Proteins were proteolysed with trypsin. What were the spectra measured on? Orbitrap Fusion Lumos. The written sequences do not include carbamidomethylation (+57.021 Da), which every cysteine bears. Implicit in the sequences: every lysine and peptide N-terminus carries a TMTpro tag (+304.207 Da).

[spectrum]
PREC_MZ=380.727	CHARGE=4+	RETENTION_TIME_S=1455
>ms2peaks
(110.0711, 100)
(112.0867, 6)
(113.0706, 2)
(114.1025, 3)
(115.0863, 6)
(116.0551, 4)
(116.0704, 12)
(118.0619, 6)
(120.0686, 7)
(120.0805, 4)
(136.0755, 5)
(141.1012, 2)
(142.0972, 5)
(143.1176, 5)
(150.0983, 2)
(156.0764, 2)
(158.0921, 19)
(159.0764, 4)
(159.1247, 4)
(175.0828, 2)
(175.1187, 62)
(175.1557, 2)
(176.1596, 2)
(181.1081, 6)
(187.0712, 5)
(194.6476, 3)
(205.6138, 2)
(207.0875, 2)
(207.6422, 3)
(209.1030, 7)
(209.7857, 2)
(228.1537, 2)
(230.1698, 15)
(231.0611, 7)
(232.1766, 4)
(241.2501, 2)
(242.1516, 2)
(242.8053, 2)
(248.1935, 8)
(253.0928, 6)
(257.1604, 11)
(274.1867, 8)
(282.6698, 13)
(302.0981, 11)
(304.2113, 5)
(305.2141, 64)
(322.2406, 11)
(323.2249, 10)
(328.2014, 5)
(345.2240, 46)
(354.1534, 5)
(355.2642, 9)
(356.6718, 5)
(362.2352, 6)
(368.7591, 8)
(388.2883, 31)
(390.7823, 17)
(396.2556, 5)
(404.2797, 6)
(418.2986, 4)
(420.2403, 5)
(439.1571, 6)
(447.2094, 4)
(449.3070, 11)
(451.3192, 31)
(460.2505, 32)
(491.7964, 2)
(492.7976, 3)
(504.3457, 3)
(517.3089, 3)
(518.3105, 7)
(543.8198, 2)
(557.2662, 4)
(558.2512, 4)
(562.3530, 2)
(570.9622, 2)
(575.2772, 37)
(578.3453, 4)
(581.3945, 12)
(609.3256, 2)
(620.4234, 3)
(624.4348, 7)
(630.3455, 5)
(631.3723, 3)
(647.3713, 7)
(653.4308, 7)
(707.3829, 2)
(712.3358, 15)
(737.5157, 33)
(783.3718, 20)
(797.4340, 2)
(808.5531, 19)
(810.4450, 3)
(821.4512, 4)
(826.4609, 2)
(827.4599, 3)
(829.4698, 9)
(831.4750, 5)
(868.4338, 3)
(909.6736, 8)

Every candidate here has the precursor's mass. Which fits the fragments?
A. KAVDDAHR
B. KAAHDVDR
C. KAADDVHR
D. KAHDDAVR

D fits best. The b and y ion matches total 6 for A, 6 for B, 6 for C and 10 for D.

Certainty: 0.99
Peak annotations: 110.0711 -> imm. H, 305.2141 -> cleaved tag, 175.1187 -> y1, 345.2240 -> y3, 575.2772 -> y5, 737.5157 -> b1, 460.2505 -> y4, 783.3718 -> y7, 158.0921 -> y1-NH3, 808.5531 -> b2, 712.3358 -> y6, 257.1604 -> y2-NH3, 302.0981 -> DDA internal, 274.1867 -> y2, 209.1030 -> AH internal, 231.0611 -> DD internal, 439.1571 -> AHDD internal, 181.1081 -> AH-CO internal, 112.0867 -> imm. R-NH3, 253.0928 -> HD internal, 356.6718 -> y6++, 187.0712 -> DA internal, 328.2014 -> y3-NH3, 557.2662 -> y5-H2O, 159.0764 -> DA-CO internal, 558.2512 -> y5-NH3